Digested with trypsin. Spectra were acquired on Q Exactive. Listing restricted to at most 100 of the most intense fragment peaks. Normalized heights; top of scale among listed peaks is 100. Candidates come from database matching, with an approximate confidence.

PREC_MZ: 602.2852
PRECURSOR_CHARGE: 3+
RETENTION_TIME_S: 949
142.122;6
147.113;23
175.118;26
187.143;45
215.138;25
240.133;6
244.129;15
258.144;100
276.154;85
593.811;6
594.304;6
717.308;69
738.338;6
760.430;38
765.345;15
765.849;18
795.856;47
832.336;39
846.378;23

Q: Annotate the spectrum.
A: y1 +K (147.113), y2 +E (276.154), y5 +YYD (717.308), y6 +N[+0.9840] (832.336), y11(2+) (738.338), y12(2+) +D (795.856), y13(2+) +T (846.378), b2 +LT (215.138), b12(2+) (765.345), y2-H2O (258.144), a2 (187.143), DK internal (244.129), b12(2+) M+1 (765.849)

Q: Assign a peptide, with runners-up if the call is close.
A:
- LTDKSYKHN[+0.9840]YYDEK	98%

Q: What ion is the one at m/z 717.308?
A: mz=717.308; ion=y5; description=the last 5 residues (YYDEK), charge 1+

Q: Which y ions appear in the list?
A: y1, y2, y5, y6, y11, y12 and y13.

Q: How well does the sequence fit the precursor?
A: The calculated value is m/z 602.2845, and the resulting error is +1.2 ppm.

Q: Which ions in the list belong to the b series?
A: b2 and b12.